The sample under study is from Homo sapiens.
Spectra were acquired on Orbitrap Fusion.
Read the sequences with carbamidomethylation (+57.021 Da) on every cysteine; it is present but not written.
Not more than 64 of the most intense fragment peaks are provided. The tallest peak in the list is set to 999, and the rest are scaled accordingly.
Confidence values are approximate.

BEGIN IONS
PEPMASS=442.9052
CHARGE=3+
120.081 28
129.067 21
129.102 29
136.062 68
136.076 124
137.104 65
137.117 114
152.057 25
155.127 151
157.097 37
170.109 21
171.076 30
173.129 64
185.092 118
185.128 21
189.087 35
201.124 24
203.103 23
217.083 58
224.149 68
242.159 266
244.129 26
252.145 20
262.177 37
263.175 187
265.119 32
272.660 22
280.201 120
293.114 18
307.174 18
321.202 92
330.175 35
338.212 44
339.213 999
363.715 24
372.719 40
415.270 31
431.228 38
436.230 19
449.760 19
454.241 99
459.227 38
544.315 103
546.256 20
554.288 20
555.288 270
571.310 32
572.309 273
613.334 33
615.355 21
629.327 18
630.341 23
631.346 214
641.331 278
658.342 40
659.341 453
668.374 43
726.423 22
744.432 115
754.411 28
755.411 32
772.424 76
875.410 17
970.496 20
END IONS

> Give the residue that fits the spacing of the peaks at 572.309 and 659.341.
The gap comes to 87.032. The residue that fits is serine (S), residue mass 87.032.

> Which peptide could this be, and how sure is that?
{"IR(+10)YESLTDPSK(+8)": "99%"}

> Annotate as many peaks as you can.
136.076 is imm. Y | 137.117 is y_1-H2O | 155.127 is y_1 | 157.097 is int. PS-CO | 170.109 is y_3(2+) | 173.129 is int. SL-CO | 185.092 is int. PS | 189.087 is int. ES-CO | 201.124 is int. SL | 217.083 is int. ES | 224.149 is y_2-H2O | 242.159 is y_2 | 263.175 is b_2-NH3 | 265.119 is int. YE-CO | 280.201 is b_2 | 293.114 is int. YE | 321.202 is y_3-H2O | 330.175 is b_5(2+) | 339.213 is y_3 | 415.270 is a_3 | 436.230 is y_4-H2O | 454.241 is y_4 | 459.227 is int. R(+10)YE | 544.315 is a_4 | 546.256 is int. R(+10)YES | 555.288 is y_5 | 572.309 is b_4 | 631.346 is a_5 | 641.331 is b_5-H2O | 659.341 is b_5 | 668.374 is y_6 | 744.432 is a_6 | 754.411 is b_6-H2O | 755.411 is y_7 | 772.424 is b_6 | 970.496 is b_8-H2O